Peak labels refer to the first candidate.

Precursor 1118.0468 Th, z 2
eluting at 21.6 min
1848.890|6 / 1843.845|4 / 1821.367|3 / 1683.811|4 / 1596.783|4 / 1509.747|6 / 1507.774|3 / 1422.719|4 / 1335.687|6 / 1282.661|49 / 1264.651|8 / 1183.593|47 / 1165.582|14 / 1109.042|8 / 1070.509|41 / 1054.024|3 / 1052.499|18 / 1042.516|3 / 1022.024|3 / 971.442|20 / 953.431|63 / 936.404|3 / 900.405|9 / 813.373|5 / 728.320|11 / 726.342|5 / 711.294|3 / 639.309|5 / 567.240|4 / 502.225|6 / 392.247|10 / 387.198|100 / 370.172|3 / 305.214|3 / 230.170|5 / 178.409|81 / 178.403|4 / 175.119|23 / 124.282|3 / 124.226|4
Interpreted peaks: 175.119: y1 +R, 387.198: y3 +PD, 502.225: y4 +D, 728.320: y6 +PE, 953.431: y8 +PQ, 1052.499: y9 +V, 1165.582: y10 +I, 1264.651: y11 +V, 1335.687: y12 +A, 1422.719: y13 +S, 1509.747: y14 +S, 1596.783: y15 +S, 1683.811: y16 +S, 1843.845: y17 +C[Carbamidomethyl], 392.247: b1 +[TMTpro]-S, 639.309: b3 +C[Carbamidomethyl]S, 726.342: b4 +S, 813.373: b5 +S, 900.405: b6 +S, 971.442: b7 +A, 1070.509: b8 +V, 1183.593: b9 +I, 1282.661: b10 +V, 1507.774: b12 +PQ, 1848.890: b15 +PED, 370.172: y3-17, 711.294: y6-17, 936.404: y8-17, 1042.516: a8, 1109.042: prec-18(2+), 567.240: int. PQPED, 305.214: intact tag
Call: [TMTpro]-SC[Carbamidomethyl]SSSSAVIVPQPEDPDR (confidence 0.99)
Modified residues: a TMTpro tag on the N-terminus and carbamidomethylation on C2; Calculated monoisotopic mass: 2234.0810 Da; Precursor error: -0.9 ppm; Share of listed intensity explained: 82%; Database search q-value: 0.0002; Protein: E3 ubiquitin-protein ligase TRIP12 (TRIP12, Q14669); Residues: 34-51; Observed mass: 2234.079 Da; Order taken from the database: P11-Q12, P13-E14, P16-D17

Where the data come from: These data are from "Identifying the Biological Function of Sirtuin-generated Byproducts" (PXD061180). The biological material was derived from Homo sapiens. The sample: strain: HCT116; material: cell lysate; extract: soluble fraction after 48-58 °C heat gradient; multiplexed treatments: water control, O-acetyl-ADP-ribose, ADP-ribose, nicotinamide, NAD, AMP (1 mM each). Proteins were subjected to digestion with trypsin. Instrument = Orbitrap Fusion Lumos; fragmentation = HCD.